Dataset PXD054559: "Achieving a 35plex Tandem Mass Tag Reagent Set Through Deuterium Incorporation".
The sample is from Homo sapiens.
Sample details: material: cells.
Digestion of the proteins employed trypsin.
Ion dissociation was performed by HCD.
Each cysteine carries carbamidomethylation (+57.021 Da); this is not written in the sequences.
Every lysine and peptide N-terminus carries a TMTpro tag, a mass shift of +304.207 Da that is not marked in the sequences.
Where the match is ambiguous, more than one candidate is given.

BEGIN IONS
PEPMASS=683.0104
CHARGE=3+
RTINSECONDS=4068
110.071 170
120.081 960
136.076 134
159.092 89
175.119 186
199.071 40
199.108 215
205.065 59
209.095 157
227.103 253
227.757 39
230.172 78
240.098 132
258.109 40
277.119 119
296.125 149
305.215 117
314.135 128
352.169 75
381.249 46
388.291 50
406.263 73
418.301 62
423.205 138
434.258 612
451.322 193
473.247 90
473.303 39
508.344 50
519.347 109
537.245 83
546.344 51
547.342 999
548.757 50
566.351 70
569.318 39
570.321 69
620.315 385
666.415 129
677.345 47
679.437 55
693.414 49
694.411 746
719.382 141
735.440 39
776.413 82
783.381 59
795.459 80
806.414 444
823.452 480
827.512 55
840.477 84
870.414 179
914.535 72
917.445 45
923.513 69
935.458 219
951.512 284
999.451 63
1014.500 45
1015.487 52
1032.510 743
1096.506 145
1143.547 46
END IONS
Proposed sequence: EIFEQPESVFNTM[Oxidation]R
Chance of being right: 99%
Mods: oxidation on M13; Formula: C84[13C]7H140N20[15N]2O29S; Precursor mass error: +2.0 ppm; Bond coverage: 11 of 13; Protein match: Glutamine--fructose-6-phosphate aminotransferase [isomerizing] 2 (GFPT2, O94808); Position in protein: 329-342; Species: Homo sapiens; Residues the ladder does not order: V9-F10, T12-M13
Annotated peaks: immonium F 120.081, y1+ 175.119, internal-PE-CO 199.108, internal-PE 227.103, internal-EQ-H2O 240.098, internal-EQ 258.109, internal-FE 277.119, internal-PES-H2O 296.125, intact tag 305.215, internal-PES 314.135, a1+ 406.263, y3+ 423.205, b1+ 434.258, y4-CH4SO+ 473.247, a2+ 519.347, y4+ 537.245, b2+ 547.342, y9++ 548.757, y5-CH4SO+ 620.315, a3+ 666.415, b3+ 694.411, y6-CH4SO+ 719.382, y6+ 783.381, a4+ 795.459, y7-CH4SO+ 806.414, b4+ 823.452, y7+ 870.414, a5+ 923.513, y8-CH4SO+ 935.458, b5+ 951.512, y8+ 999.451, y9-CH4SO+ 1032.510, y9+ 1096.506